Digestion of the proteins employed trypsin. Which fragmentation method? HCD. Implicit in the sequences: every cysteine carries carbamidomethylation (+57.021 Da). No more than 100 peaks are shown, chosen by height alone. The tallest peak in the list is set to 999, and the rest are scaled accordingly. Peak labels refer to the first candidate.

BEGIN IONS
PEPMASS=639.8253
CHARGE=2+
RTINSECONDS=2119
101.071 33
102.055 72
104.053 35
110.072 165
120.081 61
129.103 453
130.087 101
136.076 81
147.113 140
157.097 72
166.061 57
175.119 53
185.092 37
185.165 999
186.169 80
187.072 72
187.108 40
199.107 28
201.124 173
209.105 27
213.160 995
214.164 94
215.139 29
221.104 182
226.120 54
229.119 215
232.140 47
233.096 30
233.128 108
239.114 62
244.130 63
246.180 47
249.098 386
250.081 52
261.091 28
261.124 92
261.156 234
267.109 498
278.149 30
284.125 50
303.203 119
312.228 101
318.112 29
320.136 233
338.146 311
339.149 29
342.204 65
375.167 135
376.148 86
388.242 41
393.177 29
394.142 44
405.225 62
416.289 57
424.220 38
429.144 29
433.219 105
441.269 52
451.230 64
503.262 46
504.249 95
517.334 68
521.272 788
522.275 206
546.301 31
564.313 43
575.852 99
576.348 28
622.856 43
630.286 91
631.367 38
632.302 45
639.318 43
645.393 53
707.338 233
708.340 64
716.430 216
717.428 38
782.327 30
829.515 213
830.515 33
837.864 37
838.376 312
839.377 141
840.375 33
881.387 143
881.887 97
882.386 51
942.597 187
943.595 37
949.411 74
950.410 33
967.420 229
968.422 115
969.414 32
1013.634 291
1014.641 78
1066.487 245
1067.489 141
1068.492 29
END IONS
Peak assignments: 185.165 a2, 213.160 b2, 521.272 y4, 129.103 y1-H2O, 838.376 y7, 1066.487 y9, 261.156 y2, 707.338 y6, 967.420 y8, 229.119 int(VE), 522.275 y4 isotope, 201.124 int(VE-CO), 839.377 y7 isotope, 1067.489 y9 isotope, 147.113 y1, 375.167 int(PYN), 968.422 y8 isotope, 233.128 int(PY-CO), 312.228 b3, 130.087 y1-NH3, 504.249 y4-NH3, 214.164 b2 isotope, 261.124 int(PY), 136.076 immonium Y, 186.169 a2 isotope, 949.411 y8-H2O, 187.072 int(GE), 102.055 immonium E, 342.204 int(LVE), 708.340 y6 isotope, 244.130 y2-NH3, 441.269 b4, 284.125 int(GEP), 503.262 y4-H2O, 632.302 y5-H2O, 424.220 y3, 104.053 immonium M, 950.410 y8-H2O isotope, 840.375 y7 2nd isotope, 233.096 int(EM-CO), 318.112 int(EMG), 1068.492 y9 2nd isotope, 261.091 int(EM)
Shortlist:
  VLVEMGEPYNK	very high, 99%
Calculated monoisotopic mass: 1277.6326 Da
Share of listed intensity explained: 59%
Cleavages seen: 8 of 10
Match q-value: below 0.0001
Measured neutral mass: 1277.636 Da
Stretches of unproven order: V1-L2, G6-E7
Looks chimeric with: EHALLAQTLGVK (2+, m/z 640.37): 246.180 y2, 267.109 b2, 303.203 y3, 338.146 b3, 416.289 y4, 451.230 b4, 517.334 y5, 564.313 b5, 645.393 y6, 716.430 y7, 829.515 y8, 942.597 y9, 1013.634 y10